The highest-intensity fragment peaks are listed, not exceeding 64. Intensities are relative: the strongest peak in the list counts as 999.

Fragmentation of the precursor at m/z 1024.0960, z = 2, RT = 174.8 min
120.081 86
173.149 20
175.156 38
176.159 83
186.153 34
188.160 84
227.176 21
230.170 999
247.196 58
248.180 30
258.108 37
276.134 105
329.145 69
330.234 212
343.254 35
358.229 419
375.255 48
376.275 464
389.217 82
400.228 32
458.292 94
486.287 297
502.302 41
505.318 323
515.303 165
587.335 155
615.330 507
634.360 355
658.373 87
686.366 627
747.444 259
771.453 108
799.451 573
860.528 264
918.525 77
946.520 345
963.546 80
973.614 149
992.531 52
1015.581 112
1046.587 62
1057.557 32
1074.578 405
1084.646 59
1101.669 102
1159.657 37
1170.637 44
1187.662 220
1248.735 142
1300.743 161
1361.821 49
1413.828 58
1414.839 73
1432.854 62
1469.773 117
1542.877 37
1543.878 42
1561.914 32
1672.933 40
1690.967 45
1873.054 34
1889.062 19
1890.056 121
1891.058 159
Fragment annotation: 376.275 -> y1 +K[TMT6plex], 505.318 -> y2 +E, 634.360 -> y3 +E, 747.444 -> y4 +I, 860.528 -> y5 +L, 973.614 -> y6 +L, 1101.669 -> y7 +Q, 1248.735 -> y8 +F, 1361.821 -> y9 +L, 1432.854 -> y10 +A, 1561.914 -> y11 +E, 358.229 -> b1 +[TMT6plex]-Q, 486.287 -> b2 +Q, 615.330 -> b3 +E, 686.366 -> b4 +A, 799.451 -> b5 +L, 946.520 -> b6 +F, 1074.578 -> b7 +Q, 1187.662 -> b8 +L, 1300.743 -> b9 +L, 1413.828 -> b10 +I, 1542.877 -> b11 +E, 1084.646 -> y7-NH3, 1414.839 -> y10-H2O, 1543.878 -> y11-H2O, 1672.933 -> y12-NH3, 1057.557 -> b7-NH3, 1170.637 -> b8-NH3, 330.234 -> a1, 458.292 -> a2, 587.335 -> a3, 658.373 -> a4, 771.453 -> a5, 918.525 -> a6, 1046.587 -> a7, 1015.581 -> precursor-NH3++, 227.176 -> int(LL), 258.108 -> int(QE), 276.134 -> int(FQ), 329.145 -> int(QEA), 389.217 -> int(LFQ), 502.302 -> int(LFQL), 120.081 -> imm. F, 230.170 -> intact tag
Call: [TMT6plex]-QQEALFQLLIEEK[TMT6plex], probability 0.99
Mods: a TMT 6/10/11-plex tag on the N-terminus and a TMT 6/10/11-plex tag on K13
Chemical formula: C88[13C]8H157N19[15N]2O27
Calculated mass: 2046.1767 Da
Error: +0.4 ppm
Share of listed intensity explained: 87%
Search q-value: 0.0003
Protein match: Inositol polyphosphate 1-phosphatase (INPP1, P49441)
Residues: 24-36

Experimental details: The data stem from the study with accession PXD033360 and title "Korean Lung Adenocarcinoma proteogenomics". Organism of origin: Homo sapiens. The sample: material: lung tissue; clinical group: never-smoker lung adenocarcinoma without EGFR or ALK alteration; extract: tryptic peptides, high-pH reversed-phase fraction, global proteome; fraction: 20. Peptides were produced with trypsin as the protease. For these measurements the instrument was Q Exactive and fragmentation was done by HCD.